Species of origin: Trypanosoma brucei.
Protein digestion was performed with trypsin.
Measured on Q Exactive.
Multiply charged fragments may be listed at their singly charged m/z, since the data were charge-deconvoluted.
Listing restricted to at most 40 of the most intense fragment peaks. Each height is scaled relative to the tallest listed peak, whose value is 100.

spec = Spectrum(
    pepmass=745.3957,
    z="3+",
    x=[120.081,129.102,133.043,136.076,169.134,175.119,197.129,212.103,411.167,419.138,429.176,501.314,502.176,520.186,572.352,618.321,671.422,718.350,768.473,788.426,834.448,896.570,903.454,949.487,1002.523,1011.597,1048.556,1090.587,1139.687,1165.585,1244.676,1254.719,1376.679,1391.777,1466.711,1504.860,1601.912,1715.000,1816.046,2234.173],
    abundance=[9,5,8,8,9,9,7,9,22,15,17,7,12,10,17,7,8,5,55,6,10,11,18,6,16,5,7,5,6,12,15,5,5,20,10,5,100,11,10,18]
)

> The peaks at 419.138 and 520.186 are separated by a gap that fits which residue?
They sit 101.048 apart, and that matches threonine (T) (residue mass 101.048).

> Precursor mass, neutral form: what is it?
The calculation (m/z − 1.00728) × 3 returns 2233.165 Da.

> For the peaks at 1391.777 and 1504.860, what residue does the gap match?
The peaks are 113.083 apart, matching leucine or isoleucine (L/I) with residue mass 113.084.

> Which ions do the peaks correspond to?
175.12 = y1+ +R, 501.31 = y5+, 572.35 = y6+ +A, 671.42 = y7+ +V, 768.47 = y8+ +P, 896.57 = y9+ +K, 1011.60 = y10+ +D, 1139.69 = y11+ +K, 1254.72 = y12+ +D, 1391.78 = y13+ +H, 1504.86 = y14+ +L, 1601.91 = y15+ +P, 1715.00 = y16+ +L, 1816.05 = y17+ +T, 419.14 = b3+ +(-17.03)-QFC(+57.02), 520.19 = b4+ +T, 1466.71 = b12+, 502.18 = b4-H2O+, 2234.17 = prec+, 169.13 = int(PV-CO), 197.13 = int(PV), 120.08 = immonium F, 133.04 = immonium C(cam)

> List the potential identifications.
(-17.03)-QFC(+57.02)TLPLHDKDKPVAAAAIR 0.99